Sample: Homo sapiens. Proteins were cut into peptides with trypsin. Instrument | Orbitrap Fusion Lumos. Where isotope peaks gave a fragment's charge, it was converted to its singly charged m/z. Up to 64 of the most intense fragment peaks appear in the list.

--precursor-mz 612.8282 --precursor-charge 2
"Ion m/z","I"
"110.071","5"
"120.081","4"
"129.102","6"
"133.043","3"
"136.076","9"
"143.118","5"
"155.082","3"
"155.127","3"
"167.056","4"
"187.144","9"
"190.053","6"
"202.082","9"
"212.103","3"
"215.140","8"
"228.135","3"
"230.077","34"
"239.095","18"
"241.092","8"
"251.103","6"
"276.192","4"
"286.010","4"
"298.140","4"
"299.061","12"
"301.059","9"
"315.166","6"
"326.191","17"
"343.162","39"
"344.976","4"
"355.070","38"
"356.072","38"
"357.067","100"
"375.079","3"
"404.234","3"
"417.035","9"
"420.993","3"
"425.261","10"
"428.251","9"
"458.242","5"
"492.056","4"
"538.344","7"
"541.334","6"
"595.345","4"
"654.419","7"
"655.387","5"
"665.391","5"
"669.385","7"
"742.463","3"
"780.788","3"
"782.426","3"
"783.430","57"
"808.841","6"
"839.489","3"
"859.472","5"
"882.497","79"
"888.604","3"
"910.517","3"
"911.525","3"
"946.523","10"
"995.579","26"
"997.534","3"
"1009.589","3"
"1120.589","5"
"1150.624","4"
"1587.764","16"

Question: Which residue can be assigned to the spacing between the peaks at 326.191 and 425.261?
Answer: With a residue mass of 99.068, valine (V) matches the gap of 99.070.

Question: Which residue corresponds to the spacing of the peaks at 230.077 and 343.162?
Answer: Delta = 113.085; match: leucine or isoleucine (L/I) (residue mass 113.084).

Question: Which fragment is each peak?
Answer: 155.127 = y1 | 326.191 = y3 | 425.261 = y4 | 538.344 = y5 | 669.385 = y6 | 783.430 = y7 | 882.497 = y8 | 995.579 = y9 | 230.077 = b2 | 343.162 = b3 | 202.082 = a2 | 315.166 = a3 | 458.242 = internal-IVNM

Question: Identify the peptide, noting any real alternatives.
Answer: NDIVNMLVGNK(+8)
Confidence: confident